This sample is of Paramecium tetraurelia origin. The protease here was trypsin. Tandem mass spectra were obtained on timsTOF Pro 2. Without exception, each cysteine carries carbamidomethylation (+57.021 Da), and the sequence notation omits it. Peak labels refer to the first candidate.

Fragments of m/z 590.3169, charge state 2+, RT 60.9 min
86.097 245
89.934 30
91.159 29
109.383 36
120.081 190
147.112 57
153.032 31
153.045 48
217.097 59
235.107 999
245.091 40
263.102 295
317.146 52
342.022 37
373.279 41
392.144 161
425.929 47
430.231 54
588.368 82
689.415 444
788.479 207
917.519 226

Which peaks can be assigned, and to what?
147.112 = y1, 373.279 = y3, 588.368 = y5, 689.415 = y6, 788.479 = y7, 917.519 = y8, 263.102 = b2, 392.144 = b3, 245.091 = b2-18, 235.107 = a2, 317.146 = internal-TSQ, 86.097 = immonium L/I, 120.081 = immonium F

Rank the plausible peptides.
DFEVTSQLIK (prob. 99%)

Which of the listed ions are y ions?
y1, y3, y5, y6, y7 and y8.